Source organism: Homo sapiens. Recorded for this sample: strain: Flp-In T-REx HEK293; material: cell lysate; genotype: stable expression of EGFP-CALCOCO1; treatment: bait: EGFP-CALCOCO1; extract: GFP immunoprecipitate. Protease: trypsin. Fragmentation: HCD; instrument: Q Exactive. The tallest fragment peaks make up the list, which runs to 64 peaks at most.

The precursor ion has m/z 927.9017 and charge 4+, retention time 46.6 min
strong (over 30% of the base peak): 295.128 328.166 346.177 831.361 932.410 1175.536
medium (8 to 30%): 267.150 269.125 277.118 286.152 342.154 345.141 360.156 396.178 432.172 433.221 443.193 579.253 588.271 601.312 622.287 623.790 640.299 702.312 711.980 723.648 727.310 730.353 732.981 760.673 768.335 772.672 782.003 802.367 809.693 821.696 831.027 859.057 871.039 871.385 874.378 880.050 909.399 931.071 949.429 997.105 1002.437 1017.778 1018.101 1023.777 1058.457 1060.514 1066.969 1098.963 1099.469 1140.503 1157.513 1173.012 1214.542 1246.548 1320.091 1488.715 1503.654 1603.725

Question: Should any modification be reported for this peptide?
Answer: Yes: oxidation on M16.

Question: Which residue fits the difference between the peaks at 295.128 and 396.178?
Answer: Delta = 101.050; match: threonine (T) (residue mass 101.048).

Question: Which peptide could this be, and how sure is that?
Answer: ERFPAESDKDALEDHM(ox)DGHFFFSTQDPFTFE
Estimated confidence: secure

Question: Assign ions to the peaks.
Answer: y2 (295.128) | internal-PFT-H2O (328.166) | b8 (932.410) | internal-PFT (346.177) | b21³⁺ 13C (831.361) | b10 (1175.536) | b6 (730.353) | b19³⁺ (732.981) | b2-NH3 (269.125) | b20³⁺ (782.003) | b26³⁺ (1023.777) | b21³⁺ (831.027) | b22³⁺ (880.050) | b2 (286.152) | y5 (640.299) | b14 (1603.725) | b19²⁺ 13C (1099.469) | internal-TQD (345.141) | b3 (433.221) | b14²⁺ (802.367) | internal-STQD (432.172) | y5-H2O (622.287) | b10²⁺ (588.271) | b5 (601.312) | b19²⁺ (1098.963) | y3 (396.178) | b9 (1060.514) | b11²⁺ (623.790) | internal-DPF (360.156) | y2-H2O (277.118)